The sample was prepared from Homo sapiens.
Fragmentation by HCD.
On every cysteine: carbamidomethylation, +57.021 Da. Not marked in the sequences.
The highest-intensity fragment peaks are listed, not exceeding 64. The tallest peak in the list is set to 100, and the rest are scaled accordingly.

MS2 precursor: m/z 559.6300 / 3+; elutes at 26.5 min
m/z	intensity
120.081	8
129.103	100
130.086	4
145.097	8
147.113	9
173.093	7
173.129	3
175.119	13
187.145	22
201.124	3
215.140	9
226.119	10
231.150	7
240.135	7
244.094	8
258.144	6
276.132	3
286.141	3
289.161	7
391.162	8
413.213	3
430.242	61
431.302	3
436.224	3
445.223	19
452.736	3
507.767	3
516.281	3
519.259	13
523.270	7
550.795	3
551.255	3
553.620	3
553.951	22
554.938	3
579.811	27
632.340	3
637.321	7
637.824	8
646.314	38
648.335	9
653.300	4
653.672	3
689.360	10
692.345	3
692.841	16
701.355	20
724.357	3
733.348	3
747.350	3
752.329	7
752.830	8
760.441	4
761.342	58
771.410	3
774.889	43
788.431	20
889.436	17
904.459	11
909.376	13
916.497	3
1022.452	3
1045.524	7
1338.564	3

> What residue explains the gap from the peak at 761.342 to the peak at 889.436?
The gap comes to 128.094. The residue that fits is lysine (K), residue mass 128.095.

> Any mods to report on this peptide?
Yes (deamidation on N9).

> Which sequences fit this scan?
KFQDLGVKN[Deamidated]SEPSAR
Match confidence: very strong

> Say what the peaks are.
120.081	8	imm. F
129.103	100	unknown
130.086	4	unknown
145.097	8	unknown
147.113	9	unknown
173.093	7	unknown
173.129	3	unknown
175.119	13	y1
187.145	22	unknown
201.124	3	unknown
215.140	9	unknown
226.119	10	unknown
231.150	7	unknown
240.135	7	unknown
244.094	8	int QD
258.144	6	unknown
276.132	3	int FQ
286.141	3	int DLG
289.161	7	unknown
391.162	8	int FQD
413.213	3	y4-NH3
430.242	61	y4
431.302	3	unknown
436.224	3	y8-H2O++
445.223	19	y8++
452.736	3	unknown
507.767	3	b9-NH3++
516.281	3	b9++
519.259	13	b4
523.270	7	y10++
550.795	3	b10-H2O++
551.255	3	unknown
553.620	3	precursor-H2O+++
553.951	22	precursor-NH3+++
554.938	3	unknown
579.811	27	y11++
632.340	3	b5
637.321	7	y12++
637.824	8	y12++ iso1
646.314	38	y6
648.335	9	unknown
653.300	4	unknown
653.672	3	unknown
689.360	10	b6
692.345	3	y13-H2O++
692.841	16	y13-NH3++
701.355	20	y13++
724.357	3	unknown
733.348	3	unknown
747.350	3	unknown
752.329	7	unknown
752.830	8	unknown
760.441	4	a7
761.342	58	y7
771.410	3	b7-NH3
774.889	43	y14++
788.431	20	b7
889.436	17	y8
904.459	11	unknown
909.376	13	unknown
916.497	3	unknown
1022.452	3	unknown
1045.524	7	y10
1338.564	3	unknown

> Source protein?
Septin-9 (SEPTIN9, Q9UHD8), residues 62 to 76.

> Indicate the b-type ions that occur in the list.
b4, b5, b6, b7 and b9.

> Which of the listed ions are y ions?
y1, y4, y6, y7, y8, y10, y11, y12, y13 and y14.